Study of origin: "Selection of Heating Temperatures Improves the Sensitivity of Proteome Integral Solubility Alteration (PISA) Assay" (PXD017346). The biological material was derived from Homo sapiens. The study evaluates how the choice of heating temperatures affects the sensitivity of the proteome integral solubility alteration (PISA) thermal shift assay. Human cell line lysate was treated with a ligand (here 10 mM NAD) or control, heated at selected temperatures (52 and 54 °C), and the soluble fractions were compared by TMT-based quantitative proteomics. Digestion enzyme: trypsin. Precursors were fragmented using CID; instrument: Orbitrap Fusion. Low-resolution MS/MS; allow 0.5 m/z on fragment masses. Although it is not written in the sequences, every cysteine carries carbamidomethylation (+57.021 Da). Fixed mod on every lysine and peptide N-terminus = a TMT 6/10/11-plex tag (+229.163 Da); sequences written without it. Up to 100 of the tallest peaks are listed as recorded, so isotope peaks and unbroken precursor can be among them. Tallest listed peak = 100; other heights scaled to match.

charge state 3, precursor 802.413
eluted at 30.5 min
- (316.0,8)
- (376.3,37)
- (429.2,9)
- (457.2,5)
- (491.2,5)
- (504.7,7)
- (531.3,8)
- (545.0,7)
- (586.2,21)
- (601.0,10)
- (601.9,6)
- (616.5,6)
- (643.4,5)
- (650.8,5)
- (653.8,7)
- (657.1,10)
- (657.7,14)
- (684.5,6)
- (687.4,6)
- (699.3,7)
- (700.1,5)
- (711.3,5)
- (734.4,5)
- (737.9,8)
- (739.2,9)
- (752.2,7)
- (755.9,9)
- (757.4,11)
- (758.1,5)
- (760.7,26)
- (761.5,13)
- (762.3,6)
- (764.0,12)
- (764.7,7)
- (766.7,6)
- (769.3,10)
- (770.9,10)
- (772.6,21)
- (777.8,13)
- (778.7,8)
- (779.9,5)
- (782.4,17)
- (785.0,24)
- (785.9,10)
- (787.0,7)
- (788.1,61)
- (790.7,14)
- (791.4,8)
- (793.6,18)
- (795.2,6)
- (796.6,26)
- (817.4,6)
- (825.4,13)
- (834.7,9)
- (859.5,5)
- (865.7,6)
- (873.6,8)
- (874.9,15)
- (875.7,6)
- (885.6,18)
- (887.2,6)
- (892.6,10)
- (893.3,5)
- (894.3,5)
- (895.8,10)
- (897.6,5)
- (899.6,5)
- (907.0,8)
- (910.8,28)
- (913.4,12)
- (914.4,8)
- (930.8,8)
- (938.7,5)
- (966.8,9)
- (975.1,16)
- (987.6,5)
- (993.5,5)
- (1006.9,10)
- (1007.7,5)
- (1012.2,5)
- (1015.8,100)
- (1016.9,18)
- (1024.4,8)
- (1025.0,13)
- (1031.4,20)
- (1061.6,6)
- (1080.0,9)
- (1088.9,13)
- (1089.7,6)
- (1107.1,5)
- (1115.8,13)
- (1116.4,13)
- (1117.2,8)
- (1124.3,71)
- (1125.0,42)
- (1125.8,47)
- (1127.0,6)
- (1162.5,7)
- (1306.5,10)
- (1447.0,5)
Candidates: {"NLEAVETLGSTSTICSDK with a sodium ion in place of a proton (+21.982 Da) (unlocalised)": "probable"}
Neutral mass: 2404.217 Da
Ion assignments:
376.3 y1
657.7 b4
796.6 parent-H2O^3+
825.4 y13^2+
873.6 y5
885.6 b6
910.8 y15^2+
975.1 y16^2+
1006.9 b17-H2O^2+
1015.8 b17^2+
1031.4 y17^2+
1061.6 y7
1162.5 y8